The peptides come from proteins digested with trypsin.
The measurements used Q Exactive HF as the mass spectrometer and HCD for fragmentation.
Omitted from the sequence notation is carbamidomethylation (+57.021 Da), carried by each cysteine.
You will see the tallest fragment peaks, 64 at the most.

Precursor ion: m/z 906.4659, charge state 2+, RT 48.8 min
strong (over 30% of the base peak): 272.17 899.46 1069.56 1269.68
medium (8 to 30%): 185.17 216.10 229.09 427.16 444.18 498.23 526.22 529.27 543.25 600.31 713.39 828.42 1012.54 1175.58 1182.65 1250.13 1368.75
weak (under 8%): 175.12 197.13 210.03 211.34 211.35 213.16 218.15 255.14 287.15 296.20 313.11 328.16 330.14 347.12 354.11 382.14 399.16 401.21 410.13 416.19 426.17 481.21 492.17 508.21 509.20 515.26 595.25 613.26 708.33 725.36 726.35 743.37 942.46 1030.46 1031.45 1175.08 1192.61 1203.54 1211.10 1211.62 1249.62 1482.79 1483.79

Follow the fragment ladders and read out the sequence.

Precursor: m/z 906.4659; charge: 2+; neutral mass: 1810.917 Da.

y ladder (C-terminus first), start = water + proton (19.018):
y1 175.12: +156.10 = R
y2 272.17: +97.05 = P
y3 401.21: +129.04 = E
y(n) 529.27: +128.06 = maybe Q, or A + G; order not shown
y(n) 600.31: +71.04 = A
y(n) 713.39: +113.08 = L/I
y(n) 828.42: +115.03 = D
y(n) 899.46: +71.04 = A
y(n) 1012.54: +113.08 = L/I
y(n) 1069.56: +57.02 = G
y(n) 1182.65: +113.09 = L/I
y(n) 1269.68: +87.03 = S
y(n) 1368.75: +99.07 = V
y(n) 1482.79: +114.04 = N
Gap between the last y ion and the whole peptide (MH+): 329.13 = an unread stretch

b ions, from the N-terminus, starting at a proton (1.007):
b2 216.10: +215.09 = maybe N + T, or Q + S; order not shown
b3 330.14: +114.04 = N
b4 444.18: +114.04 = N
b5 543.25: +99.07 = V
b7 743.37: +200.12 = maybe L/I + S, or T + V; order not shown

Combined: <215.09>NNVSLGLADLA<128.06>EPR. These steps give only the mass of each gap. Read L as L or I.

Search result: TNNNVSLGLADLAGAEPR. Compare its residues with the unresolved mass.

215.09 Da is TN, whose residues add up to 215.091.
128.06 Da is GA, whose residues add up to 128.059.
Whole peptide: calculated 1810.917 Da, measured 1810.917.

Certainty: confident, 99%
Fragment annotation:
  175.12 y1
  216.10 b2
  229.09 NN internal
  255.14 y2-NH3
  272.17 y2
  313.11 b3-NH3
  328.16 NNV internal
  330.14 b3
  401.21 y3
  416.19 a4
  426.17 b4-H2O
  427.16 b4-NH3
  444.18 b4
  515.26 a5
  526.22 b5-NH3
  529.27 y5
  543.25 b5
  600.31 y6
  613.26 b6-NH3
  713.39 y7
  725.36 b7-H2O
  726.35 b7-NH3
  743.37 b7
  828.42 y8
  899.46 y9
  1012.54 y10
  1069.56 y11
  1182.65 y12
  1269.68 y13
  1368.75 y14
  1482.79 y15
  1483.79 y15 iso1